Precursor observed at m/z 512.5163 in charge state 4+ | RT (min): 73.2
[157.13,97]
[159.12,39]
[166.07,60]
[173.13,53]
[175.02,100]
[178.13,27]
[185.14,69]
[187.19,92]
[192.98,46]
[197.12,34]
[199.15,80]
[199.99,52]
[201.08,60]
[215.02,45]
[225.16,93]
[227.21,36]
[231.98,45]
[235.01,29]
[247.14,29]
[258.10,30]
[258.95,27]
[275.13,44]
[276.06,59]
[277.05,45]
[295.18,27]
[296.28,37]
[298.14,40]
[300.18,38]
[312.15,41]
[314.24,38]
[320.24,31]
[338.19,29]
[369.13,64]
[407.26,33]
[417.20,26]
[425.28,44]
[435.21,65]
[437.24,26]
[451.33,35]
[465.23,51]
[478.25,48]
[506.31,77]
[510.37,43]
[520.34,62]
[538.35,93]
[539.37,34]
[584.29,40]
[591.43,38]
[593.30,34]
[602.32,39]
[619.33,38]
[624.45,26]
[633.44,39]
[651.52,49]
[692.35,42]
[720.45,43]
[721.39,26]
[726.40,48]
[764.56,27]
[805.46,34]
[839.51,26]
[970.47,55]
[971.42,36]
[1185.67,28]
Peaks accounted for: 166.07 y1 +F | 465.23 y4 +PSD | 602.32 y5 +H | 970.47 y8 +AC(cam)H | 227.21 b2 +LL | 314.24 b3 +S | 451.33 b4 +H | 538.35 b5 +S | 651.52 b6 +L | 764.56 b7 +L | 296.28 b3-H2O | 520.34 b5-H2O | 199.15 a2 | 633.44 b6-H2O or y11-H2O^2+ | 971.42 y8 isotope
Rank 1: LLSHSLLVTLAC(cam)HHPSDF
Confidence in the match: very high, 99%
Mods: carbamidomethylation on C12
Calculated monoisotopic mass: 2046.0357 Da
Precursor mass error: +0.2 ppm
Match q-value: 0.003
Stretches of unproven order: V8-L10, A11-H13, P15-D17

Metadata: The digesting enzyme was trypsin. Which fragmentation method? HCD. Expect fragment mass errors of up to 0.5 m/z.